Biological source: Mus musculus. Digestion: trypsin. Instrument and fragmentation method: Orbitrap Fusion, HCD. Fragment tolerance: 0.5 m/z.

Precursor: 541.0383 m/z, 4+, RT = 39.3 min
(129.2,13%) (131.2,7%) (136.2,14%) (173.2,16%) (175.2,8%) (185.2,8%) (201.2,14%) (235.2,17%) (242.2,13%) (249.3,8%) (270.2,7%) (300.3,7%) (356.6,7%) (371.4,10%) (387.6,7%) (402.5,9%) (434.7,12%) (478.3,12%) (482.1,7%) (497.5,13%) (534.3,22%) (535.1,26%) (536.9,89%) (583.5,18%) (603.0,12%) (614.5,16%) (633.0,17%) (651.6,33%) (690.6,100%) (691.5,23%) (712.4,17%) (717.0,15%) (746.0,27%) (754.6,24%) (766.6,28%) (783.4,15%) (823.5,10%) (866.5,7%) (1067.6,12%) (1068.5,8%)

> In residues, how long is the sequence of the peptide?
20 amino acid residues.

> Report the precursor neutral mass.
2160.124 Da, i.e. (m/z − 1.00728) × 4.

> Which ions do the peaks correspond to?
175.2: y1 +R, 497.5: y4 +GHK, 249.3: y4^2, 371.4: y6^2 +PF, 1067.6: y10, 534.3: y10^2, 356.6: y10^3, 603.0: y11^2 +H, 402.5: y11^3, 651.6: y12^2 +P, 434.7: y12^3, 717.0: y13^2 +M, 478.3: y13^3, 766.6: y14^2 +V, 866.5: y16^2 +SI, 712.4: b7-NH3, 536.9: parent-H2O^4, 1068.5: y10 iso1

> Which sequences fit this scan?
QTLSSIVMPHPASAPFGHKR (secure)

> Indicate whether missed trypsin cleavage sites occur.
1 found, after K19.

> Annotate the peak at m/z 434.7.
Peak m/z 434.7 -> y12^3: the last 12 residues (PHPASAPFGHKR), charge 3+.